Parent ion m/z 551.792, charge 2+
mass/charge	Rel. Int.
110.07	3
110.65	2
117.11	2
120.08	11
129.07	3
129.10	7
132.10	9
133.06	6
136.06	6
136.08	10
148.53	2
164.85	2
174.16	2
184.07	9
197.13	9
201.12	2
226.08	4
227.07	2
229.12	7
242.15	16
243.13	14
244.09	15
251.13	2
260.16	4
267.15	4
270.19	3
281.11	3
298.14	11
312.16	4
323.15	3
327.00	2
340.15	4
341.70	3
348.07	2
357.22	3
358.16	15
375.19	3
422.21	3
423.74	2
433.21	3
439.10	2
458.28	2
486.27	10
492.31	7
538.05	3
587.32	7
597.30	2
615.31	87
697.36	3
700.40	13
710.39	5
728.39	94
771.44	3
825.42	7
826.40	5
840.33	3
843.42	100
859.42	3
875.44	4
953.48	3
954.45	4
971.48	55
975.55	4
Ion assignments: y1+ +L at 132.10, y2+ +Q at 260.16, y3+ +D at 375.19, b2+ +RL at 270.19, b3+ +S at 357.22, b4+ +E at 486.27, b5+ +E at 615.31, b6+ +I at 728.39, b7+ +D at 843.42, b7++ at 422.21, b8+ +Q at 971.48, y2-H2O+ at 242.15, y2-NH3+ at 243.13, y3-NH3+ at 358.16, b5-H2O+ at 597.30, b6-H2O+ at 710.39, b7-H2O+ at 825.42, b8-NH3+ at 954.45, a5+ at 587.32, a6+ at 700.40, int(LS) at 201.12, int(ID) at 229.12, int(DQ) at 244.09
Peptide matches:
1) RLSEEIDQL, confident, 99%
PTMs: none
Elemental formula: C46H79N13O18
Calculated mass: 1101.5666 Da
Intensity explained: 74%
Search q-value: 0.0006
Source protein: TRIO and F-actin-binding protein (TRIOBP, Q9H2D6)
Position in protein: 2250-2258
Protein's organism: Homo sapiens
Residues whose order the peaks leave open: R1-L2

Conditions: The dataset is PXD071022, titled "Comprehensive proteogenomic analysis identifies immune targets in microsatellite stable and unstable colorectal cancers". Sample from Homo sapiens. Data were acquired on peptides that had not been treated with a protease. The instrument was Orbitrap Ascend.